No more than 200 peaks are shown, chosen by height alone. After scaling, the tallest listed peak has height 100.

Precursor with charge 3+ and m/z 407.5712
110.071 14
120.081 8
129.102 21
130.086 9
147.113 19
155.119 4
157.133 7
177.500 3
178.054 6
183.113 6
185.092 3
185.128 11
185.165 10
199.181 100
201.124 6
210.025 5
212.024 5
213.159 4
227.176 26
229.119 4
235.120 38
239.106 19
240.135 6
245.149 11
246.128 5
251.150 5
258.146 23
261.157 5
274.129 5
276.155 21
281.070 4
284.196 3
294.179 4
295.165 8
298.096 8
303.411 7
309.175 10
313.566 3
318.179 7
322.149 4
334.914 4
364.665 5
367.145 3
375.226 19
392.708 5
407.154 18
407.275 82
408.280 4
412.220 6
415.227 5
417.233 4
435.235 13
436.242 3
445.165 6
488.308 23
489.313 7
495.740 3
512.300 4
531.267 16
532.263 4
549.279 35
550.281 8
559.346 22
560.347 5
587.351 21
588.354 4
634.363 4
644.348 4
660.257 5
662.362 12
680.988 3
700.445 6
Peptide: HPSLNIALVEK (confidence 0.99)
Molecular formula: C55H93N15O16 | Intensity explained: 40% | Cleavages seen: 9 of 10 | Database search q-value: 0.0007
Interpreted peaks: {"110.071": "immonium H", "129.102": "y(1)-18", "130.086": "y(1)-17", "147.113": "y(1)", "235.120": "b(2)", "258.146": "y(2)-18", "276.155": "y(2)", "284.196": "int(ALV)", "322.149": "b(3)", "375.226": "y(3)", "412.220": "int(PSLN)", "415.227": "b(8)-17(2+)", "435.235": "b(4)", "436.242": "b(4)+i", "488.308": "y(4)", "489.313": "y(4)+i", "531.267": "b(5)-18", "549.279": "b(5)", "550.281": "b(5)+i", "559.346": "y(5)", "560.347": "y(5)+i", "644.348": "b(6)-18", "662.362": "b(6)"}

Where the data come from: The proteins had been digested by trypsin. The fragmentation method was HCD, and the measurements were made on Q Exactive.